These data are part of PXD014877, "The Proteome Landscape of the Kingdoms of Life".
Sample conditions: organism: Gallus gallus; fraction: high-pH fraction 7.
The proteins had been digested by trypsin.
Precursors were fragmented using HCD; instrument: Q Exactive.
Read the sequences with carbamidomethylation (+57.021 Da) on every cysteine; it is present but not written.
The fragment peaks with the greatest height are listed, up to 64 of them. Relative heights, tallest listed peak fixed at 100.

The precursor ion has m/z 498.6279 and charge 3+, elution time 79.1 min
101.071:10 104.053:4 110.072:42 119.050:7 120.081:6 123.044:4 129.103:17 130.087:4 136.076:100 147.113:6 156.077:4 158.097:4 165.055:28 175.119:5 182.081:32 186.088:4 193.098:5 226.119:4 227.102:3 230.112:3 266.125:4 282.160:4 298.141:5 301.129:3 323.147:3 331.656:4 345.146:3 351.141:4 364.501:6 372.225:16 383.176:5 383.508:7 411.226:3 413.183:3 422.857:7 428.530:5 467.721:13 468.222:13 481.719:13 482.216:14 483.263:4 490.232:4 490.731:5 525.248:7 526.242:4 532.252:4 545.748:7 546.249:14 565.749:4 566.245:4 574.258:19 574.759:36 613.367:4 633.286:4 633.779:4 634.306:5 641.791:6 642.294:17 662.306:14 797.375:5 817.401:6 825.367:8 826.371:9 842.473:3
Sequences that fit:
  LKPEAITQIQPQK, probability 0.90
Modified residues: none
Formula: C67H116N18O20
Intensity explained: 10%
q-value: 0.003
Species: Gallus gallus
Residues whose order the peaks leave open: L1-I6, T7-Q8, I9-Q10, P11-Q12
Peak labels:
101.071 10 imm Q
104.053 4 unassigned
110.072 42 unassigned
119.050 7 unassigned
120.081 6 unassigned
123.044 4 unassigned
129.103 17 y_1-H2O
130.087 4 y_1-NH3
136.076 100 unassigned
147.113 6 y_1
156.077 4 unassigned
158.097 4 unassigned
165.055 28 unassigned
175.119 5 unassigned
182.081 32 unassigned
186.088 4 unassigned
193.098 5 unassigned
226.119 4 unassigned
227.102 3 unassigned
230.112 3 unassigned
266.125 4 unassigned
282.160 4 unassigned
298.141 5 unassigned
301.129 3 unassigned
323.147 3 unassigned
331.656 4 unassigned
345.146 3 unassigned
351.141 4 unassigned
364.501 6 unassigned
372.225 16 y_3
383.176 5 unassigned
383.508 7 unassigned
411.226 3 unassigned
413.183 3 unassigned
422.857 7 unassigned
428.530 5 unassigned
467.721 13 unassigned
468.222 13 unassigned
481.719 13 unassigned
482.216 14 unassigned
483.263 4 y_4-NH3
490.232 4 unassigned
490.731 5 unassigned
525.248 7 unassigned
526.242 4 unassigned
532.252 4 unassigned
545.748 7 unassigned
546.249 14 unassigned
565.749 4 unassigned
566.245 4 unassigned
574.258 19 unassigned
574.759 36 unassigned
613.367 4 y_5
633.286 4 unassigned
633.779 4 unassigned
634.306 5 unassigned
641.791 6 unassigned
642.294 17 unassigned
662.306 14 unassigned
797.375 5 unassigned
817.401 6 unassigned
825.367 8 unassigned
826.371 9 unassigned
842.473 3 y_7